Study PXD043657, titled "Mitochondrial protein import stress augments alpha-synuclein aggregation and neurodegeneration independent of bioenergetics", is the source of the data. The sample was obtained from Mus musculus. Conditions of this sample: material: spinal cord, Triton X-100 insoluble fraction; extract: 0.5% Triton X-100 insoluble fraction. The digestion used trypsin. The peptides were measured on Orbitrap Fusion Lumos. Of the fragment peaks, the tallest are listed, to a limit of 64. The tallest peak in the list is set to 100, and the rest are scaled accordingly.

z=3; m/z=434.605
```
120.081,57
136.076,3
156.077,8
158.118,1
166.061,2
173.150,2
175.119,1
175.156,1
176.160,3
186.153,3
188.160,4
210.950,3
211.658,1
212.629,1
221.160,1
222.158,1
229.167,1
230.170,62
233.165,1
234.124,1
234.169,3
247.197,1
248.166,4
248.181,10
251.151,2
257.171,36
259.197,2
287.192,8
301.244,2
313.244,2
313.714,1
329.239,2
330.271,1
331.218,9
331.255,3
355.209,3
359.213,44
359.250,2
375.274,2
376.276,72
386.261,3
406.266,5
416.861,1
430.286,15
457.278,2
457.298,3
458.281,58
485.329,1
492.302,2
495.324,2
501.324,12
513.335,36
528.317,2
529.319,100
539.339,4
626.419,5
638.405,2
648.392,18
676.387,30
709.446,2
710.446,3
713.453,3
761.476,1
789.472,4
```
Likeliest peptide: [TMT6plex]-EVAFLHK[TMT6plex] (confidence 0.99)
PTMs: a TMT 6/10/11-plex tag on the N-terminus and a TMT 6/10/11-plex tag on K7
Formula: C56[13C]8H102N12[15N]2O14
Bonds covered: 6 of 6
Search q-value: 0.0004
Measured neutral mass: 1300.793 Da
Order not fixed by the main ion series: none
Ion assignments:
```
120.081,57 immonium F
136.076,3 ?
156.077,8 ?
158.118,1 ?
166.061,2 ?
173.150,2 ?
175.119,1 ?
175.156,1 ?
176.160,3 ?
186.153,3 ?
188.160,4 ?
210.950,3 ?
211.658,1 ?
212.629,1 ?
221.160,1 ?
222.158,1 ?
229.167,1 ?
230.170,62 intact tag
233.165,1 ?
234.124,1 ?
234.169,3 ?
247.197,1 ?
248.166,4 ?
248.181,10 ?
251.151,2 internal LH
257.171,36 y2++
259.197,2 ?
287.192,8 ?
301.244,2 ?
313.244,2 ?
313.714,1 y3++
329.239,2 ?
330.271,1 ?
331.218,9 a1
331.255,3 ?
355.209,3 ?
359.213,44 b1
359.250,2 y1-NH3
375.274,2 ?
376.276,72 y1
386.261,3 ?
406.266,5 ?
416.861,1 ?
430.286,15 a2
457.278,2 ?
457.298,3 ?
458.281,58 b2
485.329,1 ?
492.302,2 ?
495.324,2 y2-H2O
501.324,12 a3
513.335,36 y2
528.317,2 ?
529.319,100 b3
539.339,4 ?
626.419,5 y3
638.405,2 ?
648.392,18 a4
676.387,30 b4
709.446,2 ?
710.446,3 ?
713.453,3 ?
761.476,1 a5
789.472,4 b5
```